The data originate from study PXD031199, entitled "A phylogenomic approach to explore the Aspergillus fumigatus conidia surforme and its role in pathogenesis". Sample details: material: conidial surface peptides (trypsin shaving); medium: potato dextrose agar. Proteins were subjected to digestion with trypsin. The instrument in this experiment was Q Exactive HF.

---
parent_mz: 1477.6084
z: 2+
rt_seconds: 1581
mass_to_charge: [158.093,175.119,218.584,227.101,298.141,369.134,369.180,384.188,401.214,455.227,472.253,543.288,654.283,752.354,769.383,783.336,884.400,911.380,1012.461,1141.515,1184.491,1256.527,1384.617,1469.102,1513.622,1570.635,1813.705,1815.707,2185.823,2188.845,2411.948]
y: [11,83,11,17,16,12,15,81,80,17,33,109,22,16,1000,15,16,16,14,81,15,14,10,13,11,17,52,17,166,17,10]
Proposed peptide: [-17.0265]-QEQEREQGSEQEEQDEQDPEAAPER
Match confidence: 0.99
Runners-up: n/a
Mods: cyclisation to pyroglutamate on the N-terminus; Precursor mass error: -2.0 ppm; Bond coverage: 16 of 24; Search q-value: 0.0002; Observed mass: 2953.202 Da
Peak labels:
158.093  y1-NH3
175.119  y1
227.101  int. PE
298.141  int. PEA
369.134  b3
384.188  y3-NH3
401.214  y3
455.227  y4-NH3
472.253  y4
543.288  y5
654.283  b5
752.354  y7-NH3
769.383  y7
783.336  b6
884.400  y8
911.380  b7
1012.461  y9
1141.515  y10
1184.491  b10
1256.527  y11
1384.617  y12
1469.102  parent-NH3^2+
1513.622  y13
1570.635  b13
1813.705  b15
2185.823  b18
2411.948  b20